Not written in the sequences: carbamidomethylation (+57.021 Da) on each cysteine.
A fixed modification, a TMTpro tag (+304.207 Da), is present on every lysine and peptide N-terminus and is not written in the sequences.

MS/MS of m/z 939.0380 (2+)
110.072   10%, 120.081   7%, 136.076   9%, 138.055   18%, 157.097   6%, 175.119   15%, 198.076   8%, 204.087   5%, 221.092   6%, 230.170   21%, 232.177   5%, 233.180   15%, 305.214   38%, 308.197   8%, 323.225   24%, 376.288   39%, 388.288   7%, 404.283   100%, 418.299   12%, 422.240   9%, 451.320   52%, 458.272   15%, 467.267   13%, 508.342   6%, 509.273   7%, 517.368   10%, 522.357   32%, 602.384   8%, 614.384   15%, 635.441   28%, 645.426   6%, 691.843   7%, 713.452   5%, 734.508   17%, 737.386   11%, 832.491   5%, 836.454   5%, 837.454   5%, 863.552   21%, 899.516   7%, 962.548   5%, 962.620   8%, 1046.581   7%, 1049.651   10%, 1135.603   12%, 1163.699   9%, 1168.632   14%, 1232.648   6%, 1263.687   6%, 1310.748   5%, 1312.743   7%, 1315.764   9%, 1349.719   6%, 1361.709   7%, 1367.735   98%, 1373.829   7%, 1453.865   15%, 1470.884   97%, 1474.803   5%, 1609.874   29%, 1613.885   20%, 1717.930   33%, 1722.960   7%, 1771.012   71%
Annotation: 451.320 is y_1 +K | 614.384 is y_2 +Y | 713.452 is y_3 +V | 899.516 is y_5 +GE | 1046.581 is y_6 +F | 1232.648 is y_8 +GE | 404.283 is b_1 +V | 517.368 is b_2 +I | 645.426 is b_4 +GA | 1263.687 is b_10 | 376.288 is a_1 | 120.081 is F immonium | 136.076 is Y immonium | 305.214 is whole tag
Matches:
1) VIGAGEFGEVYK - secure, 99%
Mods: only the fixed ones; Explained intensity: 27%; Cleavages seen: 8 of 11; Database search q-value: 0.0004; Neutral mass: 1876.061 Da

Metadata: Species of origin: Python bivittatus. Sample details: material: heart ventricle tissue; mixed: pooled feeding timepoints (TMT multiplex). The proteins underwent trypsin digestion. Instrument for these spectra: Q Exactive HF-X. Fragment m/z values are singly charged equivalents where a charge could be assigned, and as recorded otherwise.